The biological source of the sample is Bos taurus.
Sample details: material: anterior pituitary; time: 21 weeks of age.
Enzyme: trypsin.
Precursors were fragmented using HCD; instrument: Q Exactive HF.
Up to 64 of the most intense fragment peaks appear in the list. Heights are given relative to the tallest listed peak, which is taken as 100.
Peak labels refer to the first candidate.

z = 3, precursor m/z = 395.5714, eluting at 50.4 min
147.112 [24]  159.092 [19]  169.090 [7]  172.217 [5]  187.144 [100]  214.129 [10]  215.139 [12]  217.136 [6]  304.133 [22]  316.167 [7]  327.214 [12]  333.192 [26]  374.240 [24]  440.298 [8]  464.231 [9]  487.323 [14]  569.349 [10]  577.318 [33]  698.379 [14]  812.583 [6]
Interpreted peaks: 147.112: y1, 214.129: b2, 327.214: b3, 374.240: y4, 440.298: b4, 487.323: y5, 698.379: b6
Proposed peptide: GRLLEELGGIK
Confidence: 99%
Formula: C52H93N15O16
Theoretical neutral mass: 1183.6925 Da
Error: -0.1 ppm
Cleavages seen: 6 of 10
Order not fixed by the main ion series: G1-R2, G8-I10